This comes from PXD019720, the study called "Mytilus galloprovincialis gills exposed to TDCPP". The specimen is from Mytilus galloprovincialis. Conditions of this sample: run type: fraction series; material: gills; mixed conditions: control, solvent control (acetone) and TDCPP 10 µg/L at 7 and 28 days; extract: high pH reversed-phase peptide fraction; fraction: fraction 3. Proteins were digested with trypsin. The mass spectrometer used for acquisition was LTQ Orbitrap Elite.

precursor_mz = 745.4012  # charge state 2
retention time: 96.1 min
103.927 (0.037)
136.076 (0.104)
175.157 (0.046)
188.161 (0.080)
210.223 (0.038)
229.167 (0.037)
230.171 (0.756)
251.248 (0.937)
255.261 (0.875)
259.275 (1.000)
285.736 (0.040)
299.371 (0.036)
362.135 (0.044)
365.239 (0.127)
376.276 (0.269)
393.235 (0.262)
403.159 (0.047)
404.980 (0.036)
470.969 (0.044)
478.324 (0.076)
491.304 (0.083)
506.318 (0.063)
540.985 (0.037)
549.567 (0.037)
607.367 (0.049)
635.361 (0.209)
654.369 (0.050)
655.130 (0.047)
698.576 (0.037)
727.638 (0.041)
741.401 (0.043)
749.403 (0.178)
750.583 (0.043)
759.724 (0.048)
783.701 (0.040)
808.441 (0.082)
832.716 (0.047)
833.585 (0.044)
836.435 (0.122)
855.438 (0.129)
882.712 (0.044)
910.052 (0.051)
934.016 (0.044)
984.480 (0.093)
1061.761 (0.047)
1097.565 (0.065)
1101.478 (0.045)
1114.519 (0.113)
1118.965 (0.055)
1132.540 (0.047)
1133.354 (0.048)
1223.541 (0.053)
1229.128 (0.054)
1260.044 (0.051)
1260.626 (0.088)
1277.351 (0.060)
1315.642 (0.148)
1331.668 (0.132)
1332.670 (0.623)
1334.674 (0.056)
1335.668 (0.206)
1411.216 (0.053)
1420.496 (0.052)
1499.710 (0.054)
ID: [+229.1629]-YLENSYDK[+229.1629], almost certain
Modified residues: a TMT 6/10/11-plex tag on the N-terminus and a TMT 6/10/11-plex tag on K8; Elemental formula: C62[13C]8H106N12[15N]2O21; Share of listed intensity explained: 33%; Bond coverage: 7 of 7; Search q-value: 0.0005; Stretches of unproven order: none
Matched peaks: 376.28 [y1] | 491.30 [y2] | 654.37 [y3] | 741.40 [y4] | 855.44 [y5] | 984.48 [y6] | 1097.57 [y7] | 393.24 [b1] | 506.32 [b2] | 635.36 [b3] | 749.40 [b4] | 836.44 [b5] | 1114.52 [b7] | 365.24 [a1] | 478.32 [a2] | 607.37 [a3] | 808.44 [a5] | 136.08 [imm. Y] | 230.17 [cleaved tag]